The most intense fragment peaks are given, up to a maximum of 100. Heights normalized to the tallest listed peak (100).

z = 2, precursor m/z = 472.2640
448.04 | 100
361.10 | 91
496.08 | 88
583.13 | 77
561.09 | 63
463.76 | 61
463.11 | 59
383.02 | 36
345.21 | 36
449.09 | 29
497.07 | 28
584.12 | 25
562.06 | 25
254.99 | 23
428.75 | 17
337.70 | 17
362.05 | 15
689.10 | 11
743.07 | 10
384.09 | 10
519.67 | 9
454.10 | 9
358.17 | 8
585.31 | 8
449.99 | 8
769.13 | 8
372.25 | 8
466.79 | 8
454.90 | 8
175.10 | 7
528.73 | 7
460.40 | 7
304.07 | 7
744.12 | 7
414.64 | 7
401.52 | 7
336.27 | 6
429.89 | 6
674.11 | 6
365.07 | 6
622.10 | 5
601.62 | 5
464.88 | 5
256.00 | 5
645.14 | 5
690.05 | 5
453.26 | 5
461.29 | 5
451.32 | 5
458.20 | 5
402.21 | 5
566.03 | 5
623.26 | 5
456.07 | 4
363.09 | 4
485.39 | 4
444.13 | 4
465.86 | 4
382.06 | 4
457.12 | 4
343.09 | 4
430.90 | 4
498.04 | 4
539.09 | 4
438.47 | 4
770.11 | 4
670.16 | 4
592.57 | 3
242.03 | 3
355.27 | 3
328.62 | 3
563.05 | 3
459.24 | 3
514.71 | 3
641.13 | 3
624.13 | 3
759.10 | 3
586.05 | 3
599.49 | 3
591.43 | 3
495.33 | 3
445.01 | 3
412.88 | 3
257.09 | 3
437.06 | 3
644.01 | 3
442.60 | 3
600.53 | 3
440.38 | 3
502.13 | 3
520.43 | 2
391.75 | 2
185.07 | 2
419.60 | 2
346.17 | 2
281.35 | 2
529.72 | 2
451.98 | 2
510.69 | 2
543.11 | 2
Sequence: TAPLLSGER 80%; alternatively GPEVLSSVR 15%
Observed mass: 942.513 Da
Interpreted peaks (top candidate): 304.07 -> y2+, 361.10 -> y3+, 448.04 -> y4+, 561.09 -> y5+, 337.70 -> y6++, 383.02 -> b4+, 496.08 -> b5+, 583.13 -> b6+, 769.13 -> b8+, 543.11 -> y5-H2O+, 365.07 -> b4-H2O+, 463.11 -> prec-H2O++, 362.05 -> y3+ isotope, 384.09 -> b4+ isotope, 449.09 -> y4+ isotope, 497.07 -> b5+ isotope, 562.06 -> y5+ isotope, 584.12 -> b6+ isotope, 770.11 -> b8+ isotope

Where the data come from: The proteins underwent trypsin digestion. Method used for fragmentation: CID. Low-resolution MS/MS; allow 0.5 m/z on fragment masses.